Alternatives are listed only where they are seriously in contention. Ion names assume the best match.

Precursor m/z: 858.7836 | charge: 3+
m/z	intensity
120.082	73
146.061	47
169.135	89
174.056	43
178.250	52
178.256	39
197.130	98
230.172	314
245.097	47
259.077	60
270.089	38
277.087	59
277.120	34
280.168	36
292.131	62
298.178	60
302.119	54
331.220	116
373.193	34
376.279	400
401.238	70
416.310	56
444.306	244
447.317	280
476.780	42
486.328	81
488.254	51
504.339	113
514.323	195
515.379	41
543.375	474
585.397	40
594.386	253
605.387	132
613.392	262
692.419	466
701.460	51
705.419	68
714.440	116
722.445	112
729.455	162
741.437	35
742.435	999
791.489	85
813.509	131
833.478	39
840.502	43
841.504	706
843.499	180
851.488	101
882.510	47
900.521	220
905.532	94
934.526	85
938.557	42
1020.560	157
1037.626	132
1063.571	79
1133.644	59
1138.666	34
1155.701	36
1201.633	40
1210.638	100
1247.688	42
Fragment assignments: 376.28: y1, 447.32: y2, 594.39: y3, 722.45: y4, 851.49: y5, 331.22: b1, 444.31: b2, 543.38: b3, 729.46: b4, 843.50: b5, 900.52: b6, 1201.63: b9, 705.42: y4-NH3, 833.48: y5-H2O, 934.53: y6-CH4SO, 1063.57: y7-CH4SO, 1210.64: y8-CH4SO, 882.51: b6-H2O, 416.31: a2, 515.38: a3, 701.46: a4, 302.12: internal GPM[Oxidation], 120.08: immonium F, 230.17: cleaved tag
Peptide call: [TMT6plex]-TIVWNGPM[Oxidation]GVFEM[Oxidation]EQFAK[TMT6plex]
Confidence: 0.99
Close rivals: none
Elemental formula: C112[13C]8H182N24[15N]2O32S2; Theoretical neutral mass: 2573.3064 Da; Mass error: +8.8 ppm; Matched intensity: 42%; Cleavages seen: 12 of 17; Order not shown by the fragments: P7-G9, V10-M13

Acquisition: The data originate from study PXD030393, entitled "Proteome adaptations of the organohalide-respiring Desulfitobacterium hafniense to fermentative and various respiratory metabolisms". The sample was taken from Desulfitobacterium hafniense DCB-2. The sample: strain: DCB-2; material: cells; extract: OFF-Gel peptide fraction; fraction: 02. Protease used: trypsin. Note that the data were acquired on Orbitrap Fusion Lumos with HCD fragmentation.